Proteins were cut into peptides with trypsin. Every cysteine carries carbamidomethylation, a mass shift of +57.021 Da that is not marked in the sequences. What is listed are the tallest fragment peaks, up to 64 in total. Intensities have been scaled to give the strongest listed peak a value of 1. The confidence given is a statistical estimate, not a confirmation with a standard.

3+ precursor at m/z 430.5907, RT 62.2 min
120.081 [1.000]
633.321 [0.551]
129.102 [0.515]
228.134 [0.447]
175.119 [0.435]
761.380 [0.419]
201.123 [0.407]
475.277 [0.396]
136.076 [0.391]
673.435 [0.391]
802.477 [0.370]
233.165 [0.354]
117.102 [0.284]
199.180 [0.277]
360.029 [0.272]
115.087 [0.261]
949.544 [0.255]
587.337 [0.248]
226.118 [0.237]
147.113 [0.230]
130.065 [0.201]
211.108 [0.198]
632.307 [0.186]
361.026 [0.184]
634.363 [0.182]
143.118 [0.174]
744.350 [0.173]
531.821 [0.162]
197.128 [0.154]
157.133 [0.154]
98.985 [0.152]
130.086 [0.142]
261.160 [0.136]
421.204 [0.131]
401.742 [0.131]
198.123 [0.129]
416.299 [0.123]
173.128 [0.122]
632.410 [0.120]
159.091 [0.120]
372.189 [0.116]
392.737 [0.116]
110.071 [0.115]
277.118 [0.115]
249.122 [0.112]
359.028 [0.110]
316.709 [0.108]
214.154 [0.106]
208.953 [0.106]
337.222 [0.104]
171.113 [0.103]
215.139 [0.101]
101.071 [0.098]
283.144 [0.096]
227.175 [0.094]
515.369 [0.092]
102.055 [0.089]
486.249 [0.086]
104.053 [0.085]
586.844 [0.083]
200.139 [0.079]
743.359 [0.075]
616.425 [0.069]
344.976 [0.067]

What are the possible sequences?
VQIFEGTVLKR
Probability correct: 99%

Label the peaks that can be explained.
Imm-F 120.081, b2 228.134, y1 175.119, y8^2+ 475.277, y6 673.435, y7 802.477, y8 949.544, y10-17^2+ 587.337, b2-17 211.108, y9^2+ 531.821, y7^2+ 401.742, y3 416.299, y7-18^2+ 392.737, y6^2+ 337.222, Imm-Q 101.071, y4 515.369, Imm-E 102.055, y10-18^2+ 586.844, a2 200.139

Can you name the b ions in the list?
b2.

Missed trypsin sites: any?
Count: 1. Location: after K10.

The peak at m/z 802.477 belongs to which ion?
The m/z 802.477 peak is y7, meaning the last 7 residues (EGTVLKR), charge 1+.

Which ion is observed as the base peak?
At m/z 120.081 the ion is Imm-F, which denotes the immonium ion of phenylalanine.